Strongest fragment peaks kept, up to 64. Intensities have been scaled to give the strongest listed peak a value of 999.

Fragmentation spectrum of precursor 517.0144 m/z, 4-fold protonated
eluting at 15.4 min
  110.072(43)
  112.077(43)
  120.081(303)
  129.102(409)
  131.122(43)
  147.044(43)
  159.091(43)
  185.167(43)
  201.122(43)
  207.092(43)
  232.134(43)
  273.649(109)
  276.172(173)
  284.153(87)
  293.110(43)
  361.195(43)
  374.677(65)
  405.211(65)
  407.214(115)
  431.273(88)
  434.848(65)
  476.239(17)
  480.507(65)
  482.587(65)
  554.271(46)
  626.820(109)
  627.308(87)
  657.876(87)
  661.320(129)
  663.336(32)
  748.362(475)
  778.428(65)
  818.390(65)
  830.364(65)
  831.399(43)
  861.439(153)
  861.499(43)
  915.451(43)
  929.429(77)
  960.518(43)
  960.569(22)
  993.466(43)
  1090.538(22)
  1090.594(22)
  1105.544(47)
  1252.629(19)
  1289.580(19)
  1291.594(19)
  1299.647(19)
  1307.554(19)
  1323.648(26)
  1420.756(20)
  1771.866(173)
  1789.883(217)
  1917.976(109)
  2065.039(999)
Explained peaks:
| m/z | ion |
|---|---|
| 431.27 | y3 +QKR |
| 273.65 | y4^2 +D |
| 661.32 | y5 +D |
| 748.36 | y6 +S |
| 374.68 | y6^2 |
| 861.44 | y7 +L |
| 960.52 | y8 +V |
| 1252.63 | y10 +YE |
| 626.82 | y10^2 |
| 1323.65 | y11 +A |
| 554.27 | y14^3 +ISH |
| 1789.88 | y15 +E |
| 1917.98 | y16 +K |
| 276.17 | b2 +FK |
| 405.21 | b3 +E |
| 407.21 | b7^2 |
| 1105.54 | b9 +YE |
| 1771.87 | y15-H2O |
| 1299.65 | b11-H2O |
| 2065.04 | p |
| 201.12 | internal-IS |
| 110.07 | Imm-H |
| 120.08 | Imm-F |
Peptide: FKEISHAYEVLSDDQKR
Chance of being right: 99%
Formula: C91H141N25O30 | Theoretical neutral mass: 2064.0276 Da | Precursor error: +0.4 ppm | Share of listed intensity explained: 65% | Order not shown by the fragments: I4-H6, Y8-E9, Q15-R17

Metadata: Conditions of this sample: organism: Schwanniomyces etchellsii; strain: CECT 11406; material: yeast cells. Digestion enzyme: trypsin. The instrument used was TripleTOF 6600+.